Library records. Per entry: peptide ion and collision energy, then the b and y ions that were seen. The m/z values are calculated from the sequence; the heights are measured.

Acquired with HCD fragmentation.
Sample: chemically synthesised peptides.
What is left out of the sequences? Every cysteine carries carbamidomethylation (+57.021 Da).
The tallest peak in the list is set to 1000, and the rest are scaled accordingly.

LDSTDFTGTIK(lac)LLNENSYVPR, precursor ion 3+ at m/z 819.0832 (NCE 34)
```text
'175.119','352' = y1
'229.118','192' = b2
'272.172','1000' = y2
'316.150','96' = b3
'371.240','247' = y3
'532.225','51' = b5
'534.303','162' = y4
'621.336','239' = y5
'679.293','82' = b6
'735.378','465' = y6
'780.341','34' = b7
'809.944','72' = y13^2+
'864.421','347' = y7
'938.410','75' = b9
'978.464','973' = y8
'1051.494','105' = b10
'1091.548','524' = y9
'1092.539','360' = b19^2+
'1204.632','411' = y10
'1251.610','70' = b11
'1404.748','98' = y11
```

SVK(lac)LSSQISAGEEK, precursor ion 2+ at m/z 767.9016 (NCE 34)
```text
'147.113','105' = y1
'187.108','130' = b2
'276.155','81' = y2
'387.224','757' = b3
'462.219','236' = y4
'500.308','54' = b4
'533.257','218' = y5
'620.289','561' = y6
'674.372','72' = b6
'733.373','239' = y7
'861.431','88' = y8
'948.463','317' = y9
'1035.495','1000' = y10
'1148.579','533' = y11
'1348.695','187' = y12
```

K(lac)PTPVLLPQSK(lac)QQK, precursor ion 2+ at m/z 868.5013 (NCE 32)
```text
'147.113','187' = y1
'275.171','64' = y2
'298.176','603' = b2
'399.224','742' = b3
'403.230','75' = y3
'411.260','110' = b7^2+
'458.248','65' = y7^2+
'496.277','81' = b4
'595.345','89' = b5
'603.346','19' = y4
'669.393','50' = y11^2+
'690.378','156' = y5
'708.429','68' = b6
'719.917','36' = y12^2+
'818.437','56' = y6
'821.513','180' = b7
'915.489','1000' = y7
'1028.573','155' = y8
'1141.658','323' = y9
'1240.726','6' = y10
'1337.779','293' = y11
'1438.826','119' = y12
'1535.879','7' = y13
```

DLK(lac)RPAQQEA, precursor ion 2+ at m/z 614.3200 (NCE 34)
```text
'219.098','79' = y2
'229.118','180' = b2
'347.156','37' = y3
'377.216','24' = b6^2+
'429.234','264' = b3
'441.246','168' = b7^2+
'505.275','124' = b8^2+
'569.796','50' = b9^2+
'585.336','676' = b4
'643.305','154' = y6
'753.425','482' = b6
'799.406','325' = y7
'881.484','1000' = b7
'999.522','464' = y8
'1009.543','472' = b8
```

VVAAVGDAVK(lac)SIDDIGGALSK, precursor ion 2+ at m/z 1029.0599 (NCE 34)
```text
'147.113','1000' = y1
'270.181','253' = b3
'341.218','242' = b4
'347.229','663' = y3
'418.266','584' = y4
'612.335','791' = b7
'645.393','542' = y7
'683.372','324' = b8
```

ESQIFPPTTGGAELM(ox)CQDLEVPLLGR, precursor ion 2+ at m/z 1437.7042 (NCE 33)
```text
'175.119','306' = y1
'232.140','166' = y2
'345.140','355' = b3
'345.224','137' = y3
'458.225','227' = b4
'555.361','1000' = y5
'654.430','154' = y6
'896.556','358' = y8
```

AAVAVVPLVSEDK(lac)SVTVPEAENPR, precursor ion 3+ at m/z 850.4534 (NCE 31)
```text
'143.081','77' = b2
'175.119','159' = y1
'242.150','257' = b3
'313.187','371' = b4
'386.215','58' = y3
'406.698','205' = y7^2+
'412.255','487' = b5
'511.324','184' = b6
'515.257','29' = y4
'586.294','94' = y5
'608.377','3' = b7
'676.377','38' = b13^2+
'715.337','60' = y6
'721.461','21' = b8
'812.390','1000' = y7
'865.416','6' = y15^2+
'907.561','16' = b10
'911.458','98' = y8
'982.533','4' = b19^2+
'1012.506','243' = y9
'1020.018','20' = y18^2+
'1069.552','4' = y19^2+
'1111.574','117' = y10
'1198.606','39' = y11
'1351.747','8' = b13
'1398.722','49' = y12
'1513.749','17' = y13
'1642.792','5' = y14
'1729.824','9' = y15
```